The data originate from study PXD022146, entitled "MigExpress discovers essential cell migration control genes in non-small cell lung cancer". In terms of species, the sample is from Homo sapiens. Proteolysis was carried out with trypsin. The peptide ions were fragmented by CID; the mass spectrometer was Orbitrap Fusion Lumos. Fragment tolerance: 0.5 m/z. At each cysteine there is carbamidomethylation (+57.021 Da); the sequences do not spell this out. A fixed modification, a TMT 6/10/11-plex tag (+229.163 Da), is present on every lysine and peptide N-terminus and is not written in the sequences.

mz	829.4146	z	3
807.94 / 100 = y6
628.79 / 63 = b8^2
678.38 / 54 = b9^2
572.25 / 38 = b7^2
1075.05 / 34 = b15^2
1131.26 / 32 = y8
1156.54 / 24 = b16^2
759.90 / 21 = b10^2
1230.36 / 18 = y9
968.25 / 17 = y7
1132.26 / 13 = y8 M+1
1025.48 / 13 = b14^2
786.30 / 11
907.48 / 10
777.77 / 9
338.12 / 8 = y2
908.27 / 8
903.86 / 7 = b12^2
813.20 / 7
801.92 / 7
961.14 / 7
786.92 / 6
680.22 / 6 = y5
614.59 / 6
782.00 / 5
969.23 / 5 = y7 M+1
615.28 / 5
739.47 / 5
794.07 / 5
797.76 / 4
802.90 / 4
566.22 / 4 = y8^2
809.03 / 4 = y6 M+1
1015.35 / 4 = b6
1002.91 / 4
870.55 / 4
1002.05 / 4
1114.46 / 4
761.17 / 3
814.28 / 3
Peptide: LHFQMEQIVYCQDQVYR
Posterior probability: 99%
Could also be: nothing close
Calculated monoisotopic mass: 2485.2085 Da | Intensity explained: 79% | Cleavages seen: 10 of 16 | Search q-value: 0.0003 | Protein match: Interferon-induced GTP-binding protein Mx1 (MX1, P20591) | Position in protein: 523-539 | Protein's organism: Homo sapiens | Neutral mass: 2485.222 Da